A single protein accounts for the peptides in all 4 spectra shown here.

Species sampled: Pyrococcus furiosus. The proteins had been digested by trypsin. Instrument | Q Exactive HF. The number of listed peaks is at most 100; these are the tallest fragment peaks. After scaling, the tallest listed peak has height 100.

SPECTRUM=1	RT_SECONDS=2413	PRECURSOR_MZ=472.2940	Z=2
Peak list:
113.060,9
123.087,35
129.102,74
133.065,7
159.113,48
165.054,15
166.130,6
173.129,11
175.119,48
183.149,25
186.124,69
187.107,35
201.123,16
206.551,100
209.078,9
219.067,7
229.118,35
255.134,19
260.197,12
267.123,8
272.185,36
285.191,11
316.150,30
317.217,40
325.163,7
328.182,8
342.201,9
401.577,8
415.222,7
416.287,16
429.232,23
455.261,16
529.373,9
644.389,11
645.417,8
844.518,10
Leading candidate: VSLDLVGKI
Assignment confidence: 99%
Lower-ranked matches: none
Assigned peaks: a2 (159.113), b2 (187.107), y2 (260.197), int(VGK) (285.191), int(SLD) (316.150), y3 (317.217), int(LDL) (342.201), b4 (415.222), y4 (416.287), int(SLDL) (429.232), y5 (529.373), y6 (644.389), y8 (844.518)

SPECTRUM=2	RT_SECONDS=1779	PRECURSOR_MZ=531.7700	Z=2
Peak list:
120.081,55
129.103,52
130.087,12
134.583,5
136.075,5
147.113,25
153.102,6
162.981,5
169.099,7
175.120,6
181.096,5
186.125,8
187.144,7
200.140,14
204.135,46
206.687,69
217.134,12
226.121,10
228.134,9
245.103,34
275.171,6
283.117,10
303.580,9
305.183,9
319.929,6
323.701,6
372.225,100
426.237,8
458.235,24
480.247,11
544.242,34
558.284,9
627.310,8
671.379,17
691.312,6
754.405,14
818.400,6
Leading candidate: FPM(ox)LADPAGK
Assignment confidence: 99%
Lower-ranked matches: none
Assigned peaks: immonium F (120.081), y1-H2O (129.103), y1-NH3 (130.087), y1 (147.113), int(PA) (169.099), y2-H2O (186.125), y2 (204.135), a2 (217.134), int(PAG) (226.121), y3 (275.171), y4 (372.225), y9-CH4SO++ (426.237), y9++ (458.235), int(PM(ox)LAD) (544.242), y6 (558.284), b6-CH4SO (627.310), y7 (671.379), b6 (691.312), y8 (818.400)

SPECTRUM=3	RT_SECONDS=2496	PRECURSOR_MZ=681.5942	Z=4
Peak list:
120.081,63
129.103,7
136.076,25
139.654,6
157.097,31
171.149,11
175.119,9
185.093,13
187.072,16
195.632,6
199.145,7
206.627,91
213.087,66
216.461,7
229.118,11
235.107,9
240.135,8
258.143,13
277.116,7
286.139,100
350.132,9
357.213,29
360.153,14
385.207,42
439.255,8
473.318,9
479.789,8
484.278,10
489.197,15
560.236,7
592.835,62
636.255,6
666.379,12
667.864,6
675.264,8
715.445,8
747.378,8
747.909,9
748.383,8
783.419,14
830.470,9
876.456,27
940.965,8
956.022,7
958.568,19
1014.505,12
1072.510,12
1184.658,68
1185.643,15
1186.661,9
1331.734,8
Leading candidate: VGEVVPDFEADAYFPEKDEIGKLR
Assignment confidence: 99%
Lower-ranked matches: none
Assigned peaks: immonium F (120.081), a2 (129.103), immonium Y (136.076), b2 (157.097), int(VV-CO) (171.149), y1 (175.119), int(PD-CO) (185.093), int(GE) (187.072), int(VV) (199.145), int(PD) (213.087), int(EV) (229.118), int(AY) (235.107), a3 (258.143), int(FE) (277.116), b3 (286.139), int(DAY) (350.132), a4 (357.213), int(PDF) (360.153), b4 (385.207), y4 (473.318), y8++ (479.789), b5 (484.278), int(PDFE) (489.197), int(PDFEA) (560.236), y10++ (592.835), y11++ (666.379), int(PDFEAD) (675.264), y6 (715.445), y12++ (747.909), y13++ (783.419), y7 (830.470), y15++ (876.456), y16++ (940.965), y8 (958.568), y17++ (1014.505), y10 (1184.658), y11 (1331.734)

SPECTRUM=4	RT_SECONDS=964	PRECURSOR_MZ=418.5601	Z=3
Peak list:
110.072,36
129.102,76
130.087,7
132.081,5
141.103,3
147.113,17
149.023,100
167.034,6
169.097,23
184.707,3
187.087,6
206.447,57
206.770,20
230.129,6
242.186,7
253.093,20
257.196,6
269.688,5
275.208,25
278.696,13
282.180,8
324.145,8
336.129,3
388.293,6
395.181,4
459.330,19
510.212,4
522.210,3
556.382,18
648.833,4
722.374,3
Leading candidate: AWHDTSPAIKK
Assignment confidence: 99%
Lower-ranked matches: none
Assigned peaks: immonium H (110.072), y1-H2O (129.102), y1-NH3 (130.087), y1 (147.113), a2 (230.129), y2-H2O (257.196), y2 (275.208), y5++ (278.696), int(PAI) (282.180), y3 (388.293), b3 (395.181), y4 (459.330), b4 (510.212), y5 (556.382)

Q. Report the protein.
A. Peroxiredoxin (PFDSM3638_03585, A0A5C0XQA1).

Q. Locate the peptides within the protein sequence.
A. VGEVVPDFEADAYFPEKDEIGKLR (4-27), AWHDTSPAIKK (83-93), FPMLADPAGK (96-105), VSLDLVGKI (181-189).

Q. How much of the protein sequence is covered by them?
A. Residue count: 54 covered of 189 total (29%).